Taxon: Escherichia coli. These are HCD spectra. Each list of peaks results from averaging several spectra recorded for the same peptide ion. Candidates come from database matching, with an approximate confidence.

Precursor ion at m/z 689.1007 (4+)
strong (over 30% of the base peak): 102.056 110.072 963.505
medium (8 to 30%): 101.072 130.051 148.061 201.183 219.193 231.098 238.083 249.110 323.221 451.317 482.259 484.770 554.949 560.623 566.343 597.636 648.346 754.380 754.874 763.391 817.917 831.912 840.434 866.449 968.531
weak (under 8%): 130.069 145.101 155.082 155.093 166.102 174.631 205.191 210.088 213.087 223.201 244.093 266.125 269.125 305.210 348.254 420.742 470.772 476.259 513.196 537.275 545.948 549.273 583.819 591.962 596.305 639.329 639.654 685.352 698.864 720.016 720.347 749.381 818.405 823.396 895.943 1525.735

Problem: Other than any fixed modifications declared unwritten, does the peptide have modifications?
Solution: Yes: an iTRAQ 8-plex tag on the N-terminus and an iTRAQ 8-plex tag on K18.

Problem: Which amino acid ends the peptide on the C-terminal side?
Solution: Lysine (K).

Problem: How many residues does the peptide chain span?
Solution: Residues: 18.

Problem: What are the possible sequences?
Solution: (itraq8)-RHNQQPTETEHQPGNEDK(itraq8) (very high)

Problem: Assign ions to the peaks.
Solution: Imm-Q 101.072; Imm-E 102.056; Imm-H 110.072; PG internal 155.082; TE-H2O internal 213.087; TE internal 231.098; NE internal 244.093; HQ internal 266.125; PGN internal 269.125; whole tag 305.210; b4++ 420.742; y1 451.317; b5-NH3++ 476.259; y6++ 482.259; b5++ 484.770; PGNED internal 513.196; y7-H2O++ 537.275; b11+++ 554.949; y2 566.343; b7++ 583.819; b12+++ 597.636; b8-H2O++ 639.329; b8++ 648.346; b9++ 698.864; b10-H2O++ 754.380; b10-NH3++ 754.874; b10++ 763.391; b11-NH3++ 823.396; b11++ 831.912; y5 866.449; b12++ 895.943; y6 963.505; b5 968.531; b10 1525.735

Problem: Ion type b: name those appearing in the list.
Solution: b4, b5, b7, b8, b9, b10, b11 and b12.